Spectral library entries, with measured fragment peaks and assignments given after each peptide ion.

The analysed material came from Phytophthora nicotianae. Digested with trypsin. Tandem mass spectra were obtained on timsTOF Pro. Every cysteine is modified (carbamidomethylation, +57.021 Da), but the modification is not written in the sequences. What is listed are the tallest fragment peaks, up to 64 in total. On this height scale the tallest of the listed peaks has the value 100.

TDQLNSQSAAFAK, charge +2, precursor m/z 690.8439
345.1500 7
365.2170 12 y(3)
414.2230 7
430.2330 8 a(4)
437.2580 8
458.2230 8 b(4)
501.2300 11
507.2930 13 y(5)
509.7700 7 y(10)-H2O++
535.2350 6
538.2670 9
544.8040 10
549.6610 7
559.7840 6
567.7340 6
572.2740 6 b(5)
581.2620 12
583.3100 17
594.3220 15 y(6)
597.3050 9
598.7130 6
613.2310 8
636.3570 6
639.3180 5
658.3010 50
659.8020 6
664.2750 6
667.3310 6
681.8420 17 prec-H2O++
688.3980 7
694.3280 7
696.3050 7
705.3500 8 y(7)-NH3
722.3870 16 y(7)
724.3490 6
752.3110 6
764.3670 7
785.3740 9
809.4200 63 y(8)
862.0270 7
877.3460 9
883.4180 7
901.4880 6
905.4580 22 y(9)-H2O
923.4610 100 y(9)
968.3350 6
971.3580 8
1011.5260 12
1036.5490 57 y(10)
1067.6169 7
1079.5179 6
1111.5240 20
1117.4611 6
1146.5920 17 y(11)-H2O
1156.5750 7
1164.6090 42 y(11)
1226.5470 12
1252.6420 15
1262.6071 8 y(12)-NH3
1291.6060 8
1317.5930 13
1346.6260 13
1363.6570 28
1364.5890 8
Confidence: secure, 99%

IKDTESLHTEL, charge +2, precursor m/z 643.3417
362.1990 1 y(3)
499.2530 1 y(4)
587.2990 2 b(5)
612.3330 2 y(5)
699.3720 4 y(6)
784.3520 1
787.4310 2 b(7)
828.4310 2
913.4220 1
924.4850 2 b(8)
929.4570 3 y(8)
1026.4800 4 y(9)-H2O
1044.4880 17 y(9)
1111.5540 1
1136.5560 4 b(10)-H2O
1154.6281 8
1172.5959 14 y(10)
1240.6780 2
1250.6240 3
1267.6620 14
1285.6660 100 prec
1289.7870 1
Confidence: secure, 99%

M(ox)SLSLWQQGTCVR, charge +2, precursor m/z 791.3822
348.1610 6 b(3)
399.1750 2
417.1830 7 b(4)-H2O
434.2170 2 y(3)
435.1960 6 b(4)
437.1990 3
485.2550 2
502.2790 2
513.2580 2
520.2820 2 a(5)
530.2650 4 b(5)-H2O
531.2700 6
535.2630 4 y(4)
548.2830 2 b(5)
549.2820 4
577.2830 2
592.2900 14 y(5)
594.2930 6
644.3310 2
672.3470 2
690.3220 1
698.3370 3
706.3600 3 a(6)
716.3480 3 b(6)-H2O
720.3490 16 y(6)
734.3550 7 b(6)
736.3490 4
750.3750 3
760.3880 5
782.8730 4 prec-NH3++
784.3820 2
830.3930 2 y(7)-H2O
831.3800 3 y(7)-NH3
834.3880 1
848.4080 17 y(7)
849.4090 30
862.4210 5 b(7)
865.4220 2
879.4280 2
893.4490 2
973.4510 1 b(8)-NH3
990.4690 3 b(8)
991.4760 5
1017.4560 3 y(8)-NH3
1025.5070 2
1034.4890 11 y(8)
1035.4890 43
1048.4990 2
1147.5740 3 y(9)
1148.5750 14
1197.5940 2
1218.5770 2
1234.6030 7 y(10)
1235.6121 26
1237.6150 3
1283.6570 2
1310.6600 2
1348.6820 11
1405.6360 2
1435.7230 2
1518.7650 12
1565.7430 37
1568.7590 2
1582.7531 100
Confidence: secure, 99%